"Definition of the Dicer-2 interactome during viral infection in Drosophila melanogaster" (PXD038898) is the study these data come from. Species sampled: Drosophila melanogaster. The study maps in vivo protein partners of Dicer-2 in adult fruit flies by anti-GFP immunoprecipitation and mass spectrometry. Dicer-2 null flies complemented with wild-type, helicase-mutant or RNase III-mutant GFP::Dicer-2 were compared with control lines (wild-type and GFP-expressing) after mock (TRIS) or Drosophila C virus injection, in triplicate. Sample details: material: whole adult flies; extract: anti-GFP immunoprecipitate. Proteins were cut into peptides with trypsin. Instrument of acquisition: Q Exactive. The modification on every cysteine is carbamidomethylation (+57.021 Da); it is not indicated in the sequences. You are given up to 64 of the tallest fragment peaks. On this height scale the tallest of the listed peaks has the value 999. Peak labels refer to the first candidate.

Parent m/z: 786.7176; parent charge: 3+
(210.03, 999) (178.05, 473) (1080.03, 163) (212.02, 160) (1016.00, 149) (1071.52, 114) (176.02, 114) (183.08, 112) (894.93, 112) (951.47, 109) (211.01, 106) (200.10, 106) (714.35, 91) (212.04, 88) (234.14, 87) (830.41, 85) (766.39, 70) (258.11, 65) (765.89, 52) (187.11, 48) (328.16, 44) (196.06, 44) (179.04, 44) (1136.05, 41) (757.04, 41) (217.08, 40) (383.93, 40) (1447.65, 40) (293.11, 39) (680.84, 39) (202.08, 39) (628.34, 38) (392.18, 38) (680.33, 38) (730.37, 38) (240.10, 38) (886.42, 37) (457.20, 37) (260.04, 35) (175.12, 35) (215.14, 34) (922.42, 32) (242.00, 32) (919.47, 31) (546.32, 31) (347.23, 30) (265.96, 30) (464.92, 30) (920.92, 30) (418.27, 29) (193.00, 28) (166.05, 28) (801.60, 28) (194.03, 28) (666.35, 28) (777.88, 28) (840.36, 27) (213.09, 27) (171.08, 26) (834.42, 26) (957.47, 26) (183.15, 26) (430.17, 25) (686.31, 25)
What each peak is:
183.08 → b2-NH3
200.10 → b2
234.14 → y2
328.16 → b3
347.23 → y3
418.27 → y4
457.20 → b4
546.32 → y5
730.37 → y13++
765.89 → y14++
766.39 → y14++ 13C
830.41 → y15++
886.42 → y16-NH3++
894.93 → y16++
951.47 → y17++
1016.00 → y18++
1071.52 → y19-NH3++
1080.03 → y19++
Best match: AQQELEEAEERADLAEQAISK
Est. probability: 0.99
Close rivals: -
Mods: none | Precursor error: -1.6 ppm | Residues whose order the peaks leave open: A1-Q2, E9-E16, S20-K21